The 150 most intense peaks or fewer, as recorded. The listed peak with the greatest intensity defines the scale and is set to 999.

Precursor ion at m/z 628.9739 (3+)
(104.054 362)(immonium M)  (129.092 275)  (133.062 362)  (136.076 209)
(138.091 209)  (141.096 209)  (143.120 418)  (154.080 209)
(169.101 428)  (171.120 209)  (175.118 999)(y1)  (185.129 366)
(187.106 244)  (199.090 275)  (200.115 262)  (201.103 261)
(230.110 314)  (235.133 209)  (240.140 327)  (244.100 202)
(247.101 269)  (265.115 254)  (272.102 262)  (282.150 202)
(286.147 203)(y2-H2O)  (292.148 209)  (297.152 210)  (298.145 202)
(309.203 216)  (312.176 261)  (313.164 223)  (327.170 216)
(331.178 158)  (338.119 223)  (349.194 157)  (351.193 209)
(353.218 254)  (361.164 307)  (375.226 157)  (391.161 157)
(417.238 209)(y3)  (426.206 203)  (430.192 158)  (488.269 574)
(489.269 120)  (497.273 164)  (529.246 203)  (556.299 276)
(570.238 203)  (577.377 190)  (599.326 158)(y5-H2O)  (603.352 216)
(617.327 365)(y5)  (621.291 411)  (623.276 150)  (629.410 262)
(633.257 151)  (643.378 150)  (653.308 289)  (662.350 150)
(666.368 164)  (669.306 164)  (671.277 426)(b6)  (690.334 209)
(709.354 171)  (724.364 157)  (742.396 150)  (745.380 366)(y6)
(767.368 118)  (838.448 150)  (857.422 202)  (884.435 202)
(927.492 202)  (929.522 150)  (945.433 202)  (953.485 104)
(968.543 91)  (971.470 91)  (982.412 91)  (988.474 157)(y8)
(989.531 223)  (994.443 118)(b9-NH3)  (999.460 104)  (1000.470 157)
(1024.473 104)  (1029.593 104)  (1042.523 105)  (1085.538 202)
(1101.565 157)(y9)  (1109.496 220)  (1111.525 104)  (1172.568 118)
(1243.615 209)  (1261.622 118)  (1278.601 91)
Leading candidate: MDNPVNILNEQEALER - 90%
Elemental formula: C78H129N23O29S | Calculated monoisotopic mass: 1883.9047 Da | Mass error: -2.6 ppm | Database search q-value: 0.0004 | Protein match: Pyridoxamine 5-phosphate oxidase (cgR_2443, A0AB72VD55) | Position in protein: 1-16 | Observed mass: 1883.900 Da

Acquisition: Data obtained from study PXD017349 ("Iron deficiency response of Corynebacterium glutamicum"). The sample was sourced from Corynebacterium glutamicum ATCC 13032. Experimental condition: strain: ATCC 13032; genotype: wild type; material: cells; medium: glucose minimal medium; time: late exponential phase; treatment: regular iron; dose: 36 µM iron. The proteins underwent trypsin digestion. Tandem mass spectra were obtained on TripleTOF 6600.